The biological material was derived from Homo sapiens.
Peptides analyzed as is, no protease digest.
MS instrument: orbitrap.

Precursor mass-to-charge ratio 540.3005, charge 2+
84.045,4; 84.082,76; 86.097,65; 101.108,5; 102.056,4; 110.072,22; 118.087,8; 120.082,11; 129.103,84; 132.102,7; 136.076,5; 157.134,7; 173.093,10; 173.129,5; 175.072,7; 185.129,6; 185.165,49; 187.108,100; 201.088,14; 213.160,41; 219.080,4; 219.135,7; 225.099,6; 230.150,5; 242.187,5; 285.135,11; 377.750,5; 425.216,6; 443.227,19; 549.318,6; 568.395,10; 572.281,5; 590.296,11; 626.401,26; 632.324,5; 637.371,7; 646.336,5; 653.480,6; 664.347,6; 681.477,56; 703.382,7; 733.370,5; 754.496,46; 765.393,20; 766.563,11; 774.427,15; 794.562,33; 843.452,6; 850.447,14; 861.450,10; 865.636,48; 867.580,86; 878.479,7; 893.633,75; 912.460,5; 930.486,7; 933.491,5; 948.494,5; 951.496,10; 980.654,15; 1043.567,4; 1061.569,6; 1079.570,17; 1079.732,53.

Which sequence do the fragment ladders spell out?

The neutral mass of the precursor (m/z 540.3005, 2+) is 1078.586 Da.

y series, C-terminal residue first, counted from water plus a proton (19.018):
y1 132.102: +113.084 = L/I
y2 219.135: +87.033 = S
y4 443.227: +224.092 = possibly H + S (order not shown)
y5 590.296: +147.069 = F
y6 703.382: +113.086 = L/I
y7 850.447: +147.065 = F
y8 951.496: +101.049 = T
Step from the final y ion to the whole peptide (MH+): 128.10 = K

From a start of one proton (1.007), the b ions read from the N-terminal end:
b2 230.150: +229.143 = possibly K + T (order not shown)
b? 637.371: +407.221 = a gap that this step does not resolve
b? 774.427: +137.056 = H
b? 948.494: +174.067 = a mass that would fit S + S
What remains between the final b ion and the whole peptide (MH+, less water)? 113.09 = L/I

Between the cleavages of b 774.427 and y 219.135, by the precursor mass: 87.04 = S

The spectrum matches KTFIFHSSI, whose calculated mass is 1078.581 Da. Telling L from I takes more than these masses.

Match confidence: 99%
Fragment annotation: {"84.082": "Imm-K-NH3", "86.097": "Imm-L/I", "101.108": "a1+", "110.072": "Imm-H", "120.082": "Imm-F", "132.102": "y1+", "219.135": "y2+", "230.150": "b2+", "425.216": "y4-H2O+", "443.227": "y4+", "572.281": "y5-H2O+", "590.296": "y5+", "637.371": "b5+", "703.382": "y6+", "774.427": "b6+", "843.452": "b7-H2O+", "850.447": "y7+", "930.486": "b8-H2O+", "933.491": "y8-H2O+", "948.494": "b8+", "951.496": "y8+"}
Probable co-eluting peptide: VLLKARLVPA (2+, m/z 540.37): y2+ 187.108, b2+ 213.160, y6+ 626.401, b6+ 681.477, y7+ 754.496, b7+ 794.562, y8+ 867.580, b8+ 893.633